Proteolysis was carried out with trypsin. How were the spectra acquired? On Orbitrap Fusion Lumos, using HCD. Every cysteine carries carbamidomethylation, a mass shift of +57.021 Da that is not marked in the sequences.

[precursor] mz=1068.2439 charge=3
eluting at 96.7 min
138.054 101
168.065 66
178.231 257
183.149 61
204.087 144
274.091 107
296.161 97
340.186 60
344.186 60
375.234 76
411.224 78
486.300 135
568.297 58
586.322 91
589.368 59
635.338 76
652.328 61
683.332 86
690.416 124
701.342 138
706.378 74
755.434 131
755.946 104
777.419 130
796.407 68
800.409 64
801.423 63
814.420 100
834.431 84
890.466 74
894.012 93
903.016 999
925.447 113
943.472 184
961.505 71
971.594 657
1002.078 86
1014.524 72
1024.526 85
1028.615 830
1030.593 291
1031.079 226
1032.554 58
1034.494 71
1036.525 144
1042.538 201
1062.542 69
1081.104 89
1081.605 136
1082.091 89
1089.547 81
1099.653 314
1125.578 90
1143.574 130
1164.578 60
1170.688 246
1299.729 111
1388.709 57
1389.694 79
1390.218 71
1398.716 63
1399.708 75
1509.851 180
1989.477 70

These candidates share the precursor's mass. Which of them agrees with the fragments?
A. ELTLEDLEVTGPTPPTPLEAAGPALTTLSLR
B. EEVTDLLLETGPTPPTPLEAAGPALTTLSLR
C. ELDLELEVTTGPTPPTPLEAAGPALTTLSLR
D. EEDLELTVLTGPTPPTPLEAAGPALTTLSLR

ELTLEDLEVTGPTPPTPLEAAGPALTTLSLR, listed as A. How many b and y ions match? 22 for A, 19 for B, 18 for C and 18 for D.

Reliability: high
Fragment matches: 375.234 [y3]; 589.368 [y5]; 690.416 [y6]; 971.594 [y9]; 486.300 [y9++]; 1028.615 [y10]; 1099.653 [y11]; 1170.688 [y12]; 1299.729 [y13]; 1509.851 [y15]; 755.434 [y15++]; 903.016 [y18++]; 1002.078 [y20++]; 1030.593 [y21++]; 1081.104 [y22++]; 344.186 [b3]; 586.322 [b5]; 701.342 [b6]; 814.420 [b7]; 943.472 [b8]; 1042.538 [b9]; 1143.574 [b10]; 1398.716 [b13]; 894.012 [y18-H2O++]; 568.297 [b5-H2O]; 683.332 [b6-H2O]; 796.407 [b7-H2O]; 925.447 [b8-H2O]; 1024.526 [b9-H2O]; 1125.578 [b10-H2O]; 296.161 [internal PTP]; 340.186 [internal PLE]; 411.224 [internal PLEA]; 1081.605 [y22++ isotope]; 1399.708 [b13 isotope]